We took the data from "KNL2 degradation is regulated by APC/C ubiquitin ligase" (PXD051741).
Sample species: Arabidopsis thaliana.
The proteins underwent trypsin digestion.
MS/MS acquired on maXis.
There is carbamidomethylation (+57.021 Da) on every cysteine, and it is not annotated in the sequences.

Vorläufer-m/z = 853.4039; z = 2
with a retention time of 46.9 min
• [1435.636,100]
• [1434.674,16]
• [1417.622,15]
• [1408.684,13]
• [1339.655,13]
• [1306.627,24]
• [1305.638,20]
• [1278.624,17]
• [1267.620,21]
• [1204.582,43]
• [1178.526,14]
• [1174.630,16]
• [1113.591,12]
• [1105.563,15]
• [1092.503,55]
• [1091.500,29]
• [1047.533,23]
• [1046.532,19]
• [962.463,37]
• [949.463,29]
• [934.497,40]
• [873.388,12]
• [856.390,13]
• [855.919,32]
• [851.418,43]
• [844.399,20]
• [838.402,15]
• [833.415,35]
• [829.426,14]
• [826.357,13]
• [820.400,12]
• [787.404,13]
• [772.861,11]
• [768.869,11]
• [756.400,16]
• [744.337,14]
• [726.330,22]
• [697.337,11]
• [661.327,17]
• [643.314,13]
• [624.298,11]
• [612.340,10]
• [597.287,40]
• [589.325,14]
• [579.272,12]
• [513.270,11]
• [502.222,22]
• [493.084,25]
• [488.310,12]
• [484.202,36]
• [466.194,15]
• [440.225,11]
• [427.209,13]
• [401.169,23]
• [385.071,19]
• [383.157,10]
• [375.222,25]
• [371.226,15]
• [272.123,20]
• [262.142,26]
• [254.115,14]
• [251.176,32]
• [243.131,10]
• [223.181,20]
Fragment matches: 1204.582 y10; 597.287 b5-H2O; 962.463 y8; 484.202 b4-H2O; 833.415 y7; 1091.500 y9; 262.142 y2; 375.222 y3; 401.169 b3; 726.330 b6-H2O; 502.222 b4; 272.123 b2; 844.399 parent-H2O(2+); 1305.638 y11; 1434.674 y12; 254.115 b2-H2O; 744.337 b6; 488.310 y4; 873.388 b7; 772.861 y13-H2O(2+); 383.157 b3-H2O
What it could be:
1. (ac)-TQETLEEGCQLIDK: 90%
Theoretical neutral mass: 1704.7876 Da; Precursor error: +3.3 ppm; Bonds covered: 9 of 13; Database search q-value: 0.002; Protein: Succinate dehydrogenase [ubiquinone] flavoprotein subunit 1, mitochondrial (SDH1-1, O82663); Residues: 518-531; Species: Arabidopsis thaliana; Precursor neutral mass: 1704.793 Da; Order not shown by the fragments: T1-Q2, G8-Q10, D13-K14